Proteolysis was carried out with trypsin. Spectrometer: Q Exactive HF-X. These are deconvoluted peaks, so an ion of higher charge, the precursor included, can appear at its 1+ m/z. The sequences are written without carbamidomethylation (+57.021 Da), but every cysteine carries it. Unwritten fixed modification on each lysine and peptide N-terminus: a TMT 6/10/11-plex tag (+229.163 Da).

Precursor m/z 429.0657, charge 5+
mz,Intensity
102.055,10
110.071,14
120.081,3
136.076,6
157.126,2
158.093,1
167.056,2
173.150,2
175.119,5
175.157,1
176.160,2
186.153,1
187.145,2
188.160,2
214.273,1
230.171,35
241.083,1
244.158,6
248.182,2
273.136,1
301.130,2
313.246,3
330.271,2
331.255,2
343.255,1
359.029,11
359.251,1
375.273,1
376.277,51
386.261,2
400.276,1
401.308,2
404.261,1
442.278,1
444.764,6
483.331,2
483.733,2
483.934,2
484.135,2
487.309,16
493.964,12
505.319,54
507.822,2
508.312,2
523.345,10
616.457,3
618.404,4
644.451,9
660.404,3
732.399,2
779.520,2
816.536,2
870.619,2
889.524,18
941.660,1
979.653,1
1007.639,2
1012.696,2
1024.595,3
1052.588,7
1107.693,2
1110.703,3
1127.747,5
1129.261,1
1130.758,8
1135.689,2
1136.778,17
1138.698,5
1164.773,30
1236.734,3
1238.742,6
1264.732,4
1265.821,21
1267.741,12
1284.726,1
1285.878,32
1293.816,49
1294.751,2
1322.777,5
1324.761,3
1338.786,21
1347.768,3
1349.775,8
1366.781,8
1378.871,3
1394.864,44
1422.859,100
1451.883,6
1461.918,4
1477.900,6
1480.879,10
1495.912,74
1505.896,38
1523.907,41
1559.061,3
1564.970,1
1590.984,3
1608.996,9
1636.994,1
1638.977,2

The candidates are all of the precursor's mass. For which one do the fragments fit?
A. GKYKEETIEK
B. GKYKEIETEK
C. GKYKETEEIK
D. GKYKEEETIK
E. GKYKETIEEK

GKYKEETIEK, candidate A. Matching b and y ions: 10 for A, 7 for B, 8 for C, 6 for D and 8 for E.

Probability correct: 0.99
Identified fragments: 1422.86 = b6, 1495.91 = a7, 505.32 = y2, 376.28 = y1, 1293.82 = b5, 1394.86 = a6, 1523.91 = b7, 1505.90 = b7-H2O, 230.17 = intact tag, 1164.77 = b4, 1265.82 = a5, 1136.78 = a4, 487.31 = y2-H2O, 102.06 = immonium E, 644.45 = b2, 1609.00 = a8, 244.16 = y2-H2O²⁺, 136.08 = immonium Y, 618.40 = y3, 616.46 = a2, 779.52 = a3, 404.26 = b3²⁺, 359.25 = y1-NH3, 1636.99 = b8